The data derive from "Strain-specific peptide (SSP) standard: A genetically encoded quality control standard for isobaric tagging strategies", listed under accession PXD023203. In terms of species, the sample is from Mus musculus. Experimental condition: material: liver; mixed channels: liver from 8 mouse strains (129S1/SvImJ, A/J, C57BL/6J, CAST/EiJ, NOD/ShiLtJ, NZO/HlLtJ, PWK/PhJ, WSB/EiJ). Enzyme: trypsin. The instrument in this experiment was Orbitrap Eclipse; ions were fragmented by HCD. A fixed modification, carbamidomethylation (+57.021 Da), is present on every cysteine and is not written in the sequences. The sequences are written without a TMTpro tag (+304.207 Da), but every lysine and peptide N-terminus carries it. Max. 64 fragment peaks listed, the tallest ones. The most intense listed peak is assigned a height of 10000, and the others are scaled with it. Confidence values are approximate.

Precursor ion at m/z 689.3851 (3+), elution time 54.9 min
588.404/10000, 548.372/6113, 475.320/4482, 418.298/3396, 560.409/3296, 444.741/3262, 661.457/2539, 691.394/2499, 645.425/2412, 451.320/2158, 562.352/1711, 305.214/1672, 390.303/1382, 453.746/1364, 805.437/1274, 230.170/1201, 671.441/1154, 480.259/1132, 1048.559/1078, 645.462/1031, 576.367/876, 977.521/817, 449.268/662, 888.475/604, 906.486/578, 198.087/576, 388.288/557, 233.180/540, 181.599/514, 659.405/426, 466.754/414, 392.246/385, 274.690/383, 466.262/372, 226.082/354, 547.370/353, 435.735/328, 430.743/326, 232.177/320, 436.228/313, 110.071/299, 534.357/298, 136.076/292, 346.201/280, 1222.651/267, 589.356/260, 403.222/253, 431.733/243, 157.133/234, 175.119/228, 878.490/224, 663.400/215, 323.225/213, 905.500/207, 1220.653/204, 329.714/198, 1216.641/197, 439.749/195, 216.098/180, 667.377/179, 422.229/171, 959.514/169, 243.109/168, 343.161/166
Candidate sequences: {"SGLENTAALDNQPK": 0.99}
Modifications: only the fixed ones
Theoretical neutral mass: 2065.1301 Da
Error: +1.6 ppm
Bonds covered: 11 of 13
Protein's organism: Mus musculus
Stretches of unproven order: D10-Q12
Assigned peaks: y2++ 274.690, cleaved tag 305.214, LDN internal 343.161, b1 392.246, y5-NH3++ 444.741, b2 449.268, y1 451.320, a3 534.357, y2 548.372, b3 562.352, y3-NH3 659.405, a4 663.400, b4 691.394, b5 805.437, a6 878.490, b6-H2O 888.475, y5 905.500, b6 906.486, b7-H2O 959.514, b7 977.521, b8 1048.559